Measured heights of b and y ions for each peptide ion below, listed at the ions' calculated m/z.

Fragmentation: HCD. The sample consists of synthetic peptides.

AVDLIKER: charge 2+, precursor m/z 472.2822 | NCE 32
171.1128:19 (b2);
175.1190:24 (y1);
273.1739:3 (y4^2);
286.1397:28 (b3);
304.1616:7 (y2);
329.7159:7 (y5^2);
387.2294:21 (y6^2);
399.2238:5 (b4);
432.2565:34 (y3);
436.7636:18 (y7^2);
545.3406:41 (y4);
658.4246:30 (y5);
773.4516:100 (y6);
872.5200:4 (y7)

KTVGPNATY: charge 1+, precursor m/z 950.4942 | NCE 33
230.1499:8 (b2);
329.2183:9 (b3);
386.2398:13 (b4);
483.2926:9 (b5);
565.2617:100 (y5);
597.3355:31 (b6);
622.2831:99 (y6);
668.3726:68 (b7);
721.3515:42 (y7);
769.4203:55 (b8);
822.3992:23 (y8)

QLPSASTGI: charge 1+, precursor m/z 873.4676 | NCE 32
132.1019:1 (y1);
189.1234:5 (y2);
242.1499:17 (b2);
290.1711:8 (y3);
339.2027:8 (b3);
377.2031:7 (y4);
448.2402:4 (y5);
497.2718:4 (b5);
535.2722:3 (y6);
584.3038:3 (b6);
632.3250:100 (y7);
742.3730:4 (b8);
745.4091:5 (y8)

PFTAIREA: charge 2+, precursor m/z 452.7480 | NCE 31
245.1284:15 (b2);
346.1761:4 (b3);
375.1987:4 (y3);
408.2242:1 (b7^2);
417.2133:2 (b4);
488.2827:8 (y4);
559.3198:22 (y5);
660.3675:100 (y6);
807.4359:73 (y7)

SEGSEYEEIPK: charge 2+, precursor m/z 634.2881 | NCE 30
147.1128:7 (y1);
217.0819:80 (b2);
244.1656:90 (y2);
274.1034:20 (b3);
357.2496:12 (y3);
361.1354:5 (b4);
486.2922:10 (y4);
490.1780:3 (b5);
615.3348:17 (y5);
653.2413:1 (b6);
778.3981:36 (y6);
782.2839:1 (b7);
907.4407:19 (y7);
911.3265:3 (b8);
994.4728:16 (y8);
1024.4105:2 (b9);
1051.4943:100 (y9)

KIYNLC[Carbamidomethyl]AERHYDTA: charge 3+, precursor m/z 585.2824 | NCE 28
191.1026:39 (y2);
242.1863:7 (b2);
519.2925:4 (b4);
561.7353:4 (y9^2);
574.7977:7 (b9^2);
606.2518:4 (y5);
618.2773:7 (y10^2);
632.3766:7 (b5);
643.3271:29 (b10^2);
675.2988:14 (y11^2);
724.8588:14 (b11^2);
756.8304:100 (y12^2);
762.3529:7 (y6);
782.3723:54 (b12^2);
813.3725:57 (y13^2);
832.8961:7 (b13^2);
891.3955:7 (y7);
962.4326:7 (y8);
1122.4633:7 (y9)

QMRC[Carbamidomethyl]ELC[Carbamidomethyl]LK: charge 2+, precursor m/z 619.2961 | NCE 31
147.1128:90 (y1);
260.1969:74 (y2);
409.6860:12 (b6^2);
420.2275:47 (y3);
489.7014:29 (b7^2);
533.3116:24 (y4);
705.2807:58 (b5);
818.3647:75 (b6);
978.3954:100 (b7);
1091.4795:41 (b8)

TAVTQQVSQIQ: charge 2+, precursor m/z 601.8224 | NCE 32
147.0764:100 (y1);
173.0921:21 (b2);
260.1605:41 (y2);
272.1605:11 (b3);
373.2082:6 (b4);
388.2191:1 (y3);
475.2511:5 (y4);
501.2667:7 (b5);
574.3195:2 (y5);
629.3253:19 (b6);
728.3937:16 (b7);
815.4258:3 (b8);
943.4843:5 (b9);
1056.5684:3 (b10)

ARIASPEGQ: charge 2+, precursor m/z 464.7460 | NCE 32
147.0764:40 (y1);
204.0979:53 (y2);
228.1455:6 (b2);
298.6794:11 (b6^2);
341.2296:3 (b3);
391.7114:3 (b8^2);
412.2667:18 (b4);
430.1932:17 (y4);
499.2987:81 (b5);
517.2253:4 (y5);
596.3515:4 (b6);
725.3940:100 (b7);
782.4155:57 (b8)

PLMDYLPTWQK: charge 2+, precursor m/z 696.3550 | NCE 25
147.1128:8 (y1);
211.1441:81 (b2);
275.1714:9 (y2);
342.1846:18 (b3);
457.2115:36 (b4);
461.2507:7 (y3);
562.2984:4 (y4);
591.2866:4 (y9^2);
620.2748:22 (b5);
647.8287:5 (y10^2);
659.3511:100 (y5);
733.3589:38 (b6);
772.4352:30 (y6);
830.4117:2 (b7);
931.4594:5 (b8);
935.4985:33 (y7);
1050.5255:48 (y8);
1117.5387:4 (b9);
1181.5659:97 (y9);
1245.5973:4 (b10);
1294.6500:14 (y10)

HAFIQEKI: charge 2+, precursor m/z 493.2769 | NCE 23
132.1019:14 (y1);
209.1033:62 (b2);
260.1969:27 (y2);
299.1608:5 (b5^2);
356.1717:13 (b3);
389.2395:9 (y3);
427.7296:18 (b7^2);
469.2558:18 (b4);
517.2980:8 (y4);
597.3143:43 (b5);
630.3821:10 (y5);
726.3569:100 (b6);
777.4505:62 (y6);
848.4876:41 (y7);
854.4519:13 (b7)

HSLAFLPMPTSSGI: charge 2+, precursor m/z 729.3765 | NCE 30
132.1019:21 (y1);
189.1234:17 (y2);
225.0982:15 (b2);
276.1554:11 (y3);
338.1823:6 (b3);
363.1874:14 (y4);
383.7159:14 (b7^2);
409.2194:15 (b4);
464.2351:6 (y5);
556.2878:32 (b5);
561.2878:100 (y6);
669.3719:84 (b6);
692.3284:8 (y7);
766.4246:11 (b7);
789.3811:55 (y8);
897.4651:85 (b8);
902.4652:12 (y9);
1095.5656:10 (b10);
1182.5975:6 (b11);
1269.6296:6 (b12)

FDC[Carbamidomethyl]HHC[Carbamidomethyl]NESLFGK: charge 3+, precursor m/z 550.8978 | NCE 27
147.1128:16 (y1);
204.1343:26 (y2);
263.1026:16 (b2);
349.1292:5 (b5^2);
351.2027:21 (y3);
429.1445:11 (b6^2);
464.2867:5 (y4);
477.7211:11 (y8^2);
486.1660:16 (b7^2);
546.2505:26 (y9^2);
594.2033:37 (b9^2);
614.7800:26 (y10^2);
650.7453:21 (b10^2);
680.3614:11 (y6);
694.7953:68 (y11^2);
697.2511:11 (b5);
724.2795:11 (b11^2);
752.3088:100 (y12^2);
794.4043:11 (y7);
954.4349:11 (y8);
1091.4939:5 (y9)